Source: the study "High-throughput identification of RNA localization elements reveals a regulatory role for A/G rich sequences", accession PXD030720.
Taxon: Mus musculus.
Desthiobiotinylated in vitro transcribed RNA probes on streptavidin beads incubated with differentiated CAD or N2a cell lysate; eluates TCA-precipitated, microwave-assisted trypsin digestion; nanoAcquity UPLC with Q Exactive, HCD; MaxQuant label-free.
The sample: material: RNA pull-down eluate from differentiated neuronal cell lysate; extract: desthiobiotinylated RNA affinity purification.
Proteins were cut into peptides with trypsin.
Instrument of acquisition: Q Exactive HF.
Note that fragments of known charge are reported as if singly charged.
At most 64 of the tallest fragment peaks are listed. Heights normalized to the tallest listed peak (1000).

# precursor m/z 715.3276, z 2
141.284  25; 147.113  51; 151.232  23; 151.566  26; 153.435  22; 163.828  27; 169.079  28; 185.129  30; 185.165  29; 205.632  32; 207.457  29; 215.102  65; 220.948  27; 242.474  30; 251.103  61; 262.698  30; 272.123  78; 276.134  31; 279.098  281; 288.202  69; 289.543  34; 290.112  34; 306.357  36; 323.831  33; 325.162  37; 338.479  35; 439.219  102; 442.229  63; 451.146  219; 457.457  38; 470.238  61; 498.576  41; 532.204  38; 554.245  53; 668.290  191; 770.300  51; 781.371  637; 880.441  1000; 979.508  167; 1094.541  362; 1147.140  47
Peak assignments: 147.11 (y1 +K), 439.22 (y3 +YE), 554.25 (y4 +D), 668.29 (y5 +N), 781.37 (y6 +I), 880.44 (y7 +V), 979.51 (y8 +V), 1094.54 (y9 +D), 451.15 (b4), 532.20 (b5-18), 215.10 (int. DV), 251.10 (int. DY-28), 279.10 (int. DY), 442.23 (int. VIND)
Leading candidate: GDYDVVINDYEK
P(correct): 0.99
Modified residues: none
Calculated monoisotopic mass: 1428.6409 Da
Bond coverage: 8 of 11
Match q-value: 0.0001
Taxon: Mus musculus
Observed mass: 1428.641 Da
Order taken from the database: G1-Y3, Y10-E11